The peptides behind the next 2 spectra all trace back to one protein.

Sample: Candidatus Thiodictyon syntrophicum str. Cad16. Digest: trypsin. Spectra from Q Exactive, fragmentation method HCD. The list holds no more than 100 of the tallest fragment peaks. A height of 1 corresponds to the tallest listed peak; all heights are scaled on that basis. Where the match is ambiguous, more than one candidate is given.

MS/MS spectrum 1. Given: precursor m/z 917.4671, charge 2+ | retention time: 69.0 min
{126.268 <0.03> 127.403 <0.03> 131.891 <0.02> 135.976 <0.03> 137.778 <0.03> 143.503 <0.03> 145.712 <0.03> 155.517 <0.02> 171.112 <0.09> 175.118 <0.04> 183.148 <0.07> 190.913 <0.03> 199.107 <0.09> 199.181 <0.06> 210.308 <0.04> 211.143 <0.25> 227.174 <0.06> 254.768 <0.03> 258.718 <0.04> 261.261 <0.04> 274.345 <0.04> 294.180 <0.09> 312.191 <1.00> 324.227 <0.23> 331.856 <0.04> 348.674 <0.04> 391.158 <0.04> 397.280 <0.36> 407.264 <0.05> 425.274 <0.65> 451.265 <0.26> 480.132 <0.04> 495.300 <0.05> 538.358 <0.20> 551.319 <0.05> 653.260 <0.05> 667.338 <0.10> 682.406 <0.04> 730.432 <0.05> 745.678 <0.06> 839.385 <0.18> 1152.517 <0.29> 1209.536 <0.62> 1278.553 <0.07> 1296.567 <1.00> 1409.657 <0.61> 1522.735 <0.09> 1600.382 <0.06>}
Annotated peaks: y1 +R 175.118, y3 +LY 451.265, y5 +TD 667.338, y7 +GD 839.385, y10 +PSE 1152.517, y11 +G 1209.536, y12 +S 1296.567, y13 +I 1409.657, y14 +I 1522.735, b2 +TP 199.107, b3 +L 312.191, b4 +I 425.274, b5 +I 538.358, b7 +SG 682.406, y12-H2O 1278.553, b3-H2O 294.180, b4-H2O 407.264, a2 171.112, a4 397.280, int. PL-CO 183.148, int. LI-CO 199.181, int. PL 211.143, int. LI 227.174, int. PLI 324.227
Best hit: TPLIISGPSEGDTDLYR - 99%

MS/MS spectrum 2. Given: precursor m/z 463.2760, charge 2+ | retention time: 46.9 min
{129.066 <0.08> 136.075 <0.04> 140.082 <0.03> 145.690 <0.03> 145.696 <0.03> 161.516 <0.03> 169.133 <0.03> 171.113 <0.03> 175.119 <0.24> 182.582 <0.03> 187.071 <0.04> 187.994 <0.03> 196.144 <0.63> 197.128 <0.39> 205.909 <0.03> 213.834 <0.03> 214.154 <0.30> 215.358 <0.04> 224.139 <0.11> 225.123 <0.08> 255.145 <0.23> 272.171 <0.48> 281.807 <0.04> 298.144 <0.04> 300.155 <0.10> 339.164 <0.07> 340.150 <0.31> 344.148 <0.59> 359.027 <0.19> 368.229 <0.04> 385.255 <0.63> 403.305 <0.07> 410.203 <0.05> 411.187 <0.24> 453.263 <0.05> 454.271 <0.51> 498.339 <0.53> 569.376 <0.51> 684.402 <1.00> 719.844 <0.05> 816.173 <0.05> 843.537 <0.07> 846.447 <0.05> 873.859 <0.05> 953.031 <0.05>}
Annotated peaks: y1 +R 175.119, y2 +P 272.171, y3 +I 385.255, y4 +I 498.339, y5 +A 569.376, y6 +D 684.402, y2-NH3 255.145, y3-NH3 368.229, b2-H2O 224.139, b2-NH3 225.123, b3-H2O 339.164, b3-NH3 340.150, b4-H2O 410.203, b4-NH3 411.187, a2 214.154, p-H2O(2+) 454.271, int. DA 187.071, int. IDA 300.155
Best hit: QIDAIIPR - 99%

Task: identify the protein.
Protein translocase subunit SecA (secA, A0A2K8U3E1).

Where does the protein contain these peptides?
TPLIISGPSEGDTDLYR (248-264), QIDAIIPR (265-272).

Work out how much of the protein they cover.
3% of the sequence (25 out of 937 residues).